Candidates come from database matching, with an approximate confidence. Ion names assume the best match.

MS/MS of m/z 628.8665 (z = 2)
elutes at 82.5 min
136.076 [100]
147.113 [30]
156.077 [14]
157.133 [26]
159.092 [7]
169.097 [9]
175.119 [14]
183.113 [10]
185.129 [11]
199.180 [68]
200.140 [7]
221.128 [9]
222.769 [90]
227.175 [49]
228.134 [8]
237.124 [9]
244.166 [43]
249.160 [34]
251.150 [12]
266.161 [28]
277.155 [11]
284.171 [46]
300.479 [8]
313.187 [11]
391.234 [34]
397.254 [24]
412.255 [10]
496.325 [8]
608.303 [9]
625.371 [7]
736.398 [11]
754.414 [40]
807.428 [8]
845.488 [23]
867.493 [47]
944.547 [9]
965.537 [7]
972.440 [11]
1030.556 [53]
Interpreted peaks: 147.113 is y_1 +K; 284.171 is y_2 +H; 397.254 is y_3 +L; 496.325 is y_4 +V; 625.371 is y_5 +E; 313.187 is y_5^2; 754.414 is y_6 +E; 867.493 is y_7 +L; 1030.556 is y_8 +Y; 227.175 is b_2 +LL; 266.161 is y_2-H2O; 736.398 is y_6-H2O; 199.180 is a_2; 249.160 is LY-CO internal; 251.150 is LH internal; 277.155 is LY internal; 136.076 is immonium Y
Likeliest peptide: LLYLEEVLHK, confident, 99%
Mods: none; Calculated mass: 1255.7176 Da; Intensity explained: 61%; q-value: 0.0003; From protein: Chaperone protein clpB 2 (KK1_019326, A0A151TCE6); Species: Cajanus cajan; Precursor neutral mass: 1255.718 Da; Residues whose order the peaks leave open: none

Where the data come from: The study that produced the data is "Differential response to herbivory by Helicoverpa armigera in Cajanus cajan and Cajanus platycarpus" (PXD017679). Sample source (organism): Cajanus cajan. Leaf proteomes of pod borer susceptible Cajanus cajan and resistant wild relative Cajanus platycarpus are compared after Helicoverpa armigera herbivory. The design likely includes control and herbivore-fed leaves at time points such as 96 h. Digest: trypsin. MS instrument: Q Exactive HF.